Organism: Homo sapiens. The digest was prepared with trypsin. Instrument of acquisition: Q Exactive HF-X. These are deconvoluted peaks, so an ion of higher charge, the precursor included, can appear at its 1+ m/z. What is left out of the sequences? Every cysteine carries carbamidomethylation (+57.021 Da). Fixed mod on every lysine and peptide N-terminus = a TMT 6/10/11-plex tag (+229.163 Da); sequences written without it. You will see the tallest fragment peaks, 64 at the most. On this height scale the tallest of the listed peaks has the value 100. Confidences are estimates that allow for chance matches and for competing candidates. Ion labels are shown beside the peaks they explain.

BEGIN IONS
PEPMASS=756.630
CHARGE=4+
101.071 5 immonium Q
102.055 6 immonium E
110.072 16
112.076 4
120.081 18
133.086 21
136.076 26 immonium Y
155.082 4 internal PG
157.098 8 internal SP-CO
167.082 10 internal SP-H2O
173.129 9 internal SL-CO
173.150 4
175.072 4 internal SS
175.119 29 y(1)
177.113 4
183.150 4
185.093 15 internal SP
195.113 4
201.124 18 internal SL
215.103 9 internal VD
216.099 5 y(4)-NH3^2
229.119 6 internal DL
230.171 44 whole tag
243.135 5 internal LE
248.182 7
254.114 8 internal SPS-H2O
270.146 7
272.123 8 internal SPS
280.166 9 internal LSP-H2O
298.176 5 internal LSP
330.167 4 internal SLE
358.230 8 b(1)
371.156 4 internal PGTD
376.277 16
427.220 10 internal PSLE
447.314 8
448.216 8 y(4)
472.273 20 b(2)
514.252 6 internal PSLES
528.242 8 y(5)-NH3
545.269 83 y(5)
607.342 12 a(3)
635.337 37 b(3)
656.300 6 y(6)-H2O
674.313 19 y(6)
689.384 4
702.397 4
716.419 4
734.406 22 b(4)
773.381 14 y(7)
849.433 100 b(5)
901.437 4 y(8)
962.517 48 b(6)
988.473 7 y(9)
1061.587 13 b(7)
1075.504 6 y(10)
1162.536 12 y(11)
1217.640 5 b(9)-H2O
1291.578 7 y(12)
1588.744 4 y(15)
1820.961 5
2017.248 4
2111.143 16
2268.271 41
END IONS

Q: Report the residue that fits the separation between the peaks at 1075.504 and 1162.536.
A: Gap of 87.032 observed, consistent with residue mass 87.032 for serine (S).

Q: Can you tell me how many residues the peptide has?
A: It contains 26 residues.

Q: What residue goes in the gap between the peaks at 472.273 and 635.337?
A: Here the gap is 163.064, a match for tyrosine (Y) with its residue mass of 163.063.

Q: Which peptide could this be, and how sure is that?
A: QNYVDLVSSLSPSLESSSQVEPGTDR
How sure: confident

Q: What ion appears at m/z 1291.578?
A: The signal at m/z 1291.578 is annotated y(12): the last 12 residues (ESSSQVEPGTDR), charge 1+.

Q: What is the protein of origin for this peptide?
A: Enoyl-CoA delta isomerase 2 (ECI2, O75521), residues 109 to 134.

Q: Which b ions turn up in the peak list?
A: b1, b2, b3, b4, b5, b6 and b7.

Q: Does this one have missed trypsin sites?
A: No, none.